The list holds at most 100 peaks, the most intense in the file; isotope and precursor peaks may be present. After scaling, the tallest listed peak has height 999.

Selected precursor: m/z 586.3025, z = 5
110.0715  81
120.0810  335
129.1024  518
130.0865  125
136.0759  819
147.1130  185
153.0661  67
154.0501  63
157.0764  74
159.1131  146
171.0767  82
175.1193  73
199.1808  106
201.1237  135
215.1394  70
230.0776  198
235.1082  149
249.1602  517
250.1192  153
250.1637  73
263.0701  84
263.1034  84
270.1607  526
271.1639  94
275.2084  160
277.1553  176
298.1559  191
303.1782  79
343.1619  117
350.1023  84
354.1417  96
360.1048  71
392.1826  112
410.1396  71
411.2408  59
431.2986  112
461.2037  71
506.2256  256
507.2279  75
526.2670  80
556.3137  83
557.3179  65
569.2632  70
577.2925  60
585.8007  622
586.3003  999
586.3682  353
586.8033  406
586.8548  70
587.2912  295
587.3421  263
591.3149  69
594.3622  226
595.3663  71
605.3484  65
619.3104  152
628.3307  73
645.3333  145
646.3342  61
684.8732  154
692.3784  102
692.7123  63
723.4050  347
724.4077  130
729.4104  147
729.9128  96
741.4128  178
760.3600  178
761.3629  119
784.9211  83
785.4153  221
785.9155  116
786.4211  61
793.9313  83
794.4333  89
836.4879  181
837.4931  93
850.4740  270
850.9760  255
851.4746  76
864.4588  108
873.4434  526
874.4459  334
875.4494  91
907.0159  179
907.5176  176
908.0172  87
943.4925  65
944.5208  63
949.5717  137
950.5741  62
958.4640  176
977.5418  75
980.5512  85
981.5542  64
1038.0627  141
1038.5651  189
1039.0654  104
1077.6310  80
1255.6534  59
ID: YIDNISM(+15.99)DFILEHDKQLIEYGVKK
Conf.: 99%
Next best: n/a
Elemental formula: C133H207N31O41S
Calculated mass: 2926.4786 Da
Precursor mass error: -0.9 ppm
Share of listed intensity explained: 58%
Neutral mass: 2926.476 Da
Residues the ladder does not order: Y1-I2, S6-M7, H13-K15, G21-V22
What each peak is:
- immonium H, 110.0715
- immonium F, 120.0810
- y1-18, 129.1024
- y1-17, 130.0865
- immonium Y, 136.0759
- y1, 147.1130
- internal IS, 201.1237
- internal DN, 230.0776
- internal DF-28, 235.1082
- a2, 249.1602
- a2 M+1, 250.1637
- internal M(+15.99)D, 263.0701
- internal DF, 263.1034
- y2, 275.2084
- b2, 277.1553
- internal IDN, 343.1619
- internal SM(+15.99)D, 350.1023
- b3, 392.1826
- internal M(+15.99)DF, 410.1396
- y4, 431.2986
- b4, 506.2256
- b4 M+1, 507.2279
- parent(5+), 586.3003
- a5, 591.3149
- y5, 594.3622
- y5 M+1, 595.3663
- b5, 619.3104
- y17(3+), 692.3784
- y17(3+) M+1, 692.7123
- y6, 723.4050
- y6 M+1, 724.4077
- y12(2+), 729.4104
- y12(2+) M+1, 729.9128
- y13-18(2+), 784.9211
- y13-17(2+), 785.4153
- y13-17(2+) M+1, 785.9155
- y13-17(2+) M+2, 786.4211
- y13(2+), 793.9313
- y13(2+) M+1, 794.4333
- y7, 836.4879
- y7 M+1, 837.4931
- y14(2+), 850.4740
- y14(2+) M+1, 850.9760
- y14(2+) M+2, 851.4746
- y15(2+), 907.0159
- y15(2+) M+1, 907.5176
- y15(2+) M+2, 908.0172
- y8, 949.5717
- y8 M+1, 950.5741
- y16(2+), 980.5512
- y17(2+), 1038.0627
- y17(2+) M+1, 1038.5651
- y17(2+) M+2, 1039.0654
- y9, 1077.6310

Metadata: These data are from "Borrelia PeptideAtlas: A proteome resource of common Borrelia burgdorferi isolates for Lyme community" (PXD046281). The specimen is from Borreliella burgdorferi. Recorded for this sample: run type: fraction series; strain: B31-5A4; extract: total proteome, high pH reversed-phase fractionation; fraction: fraction 7.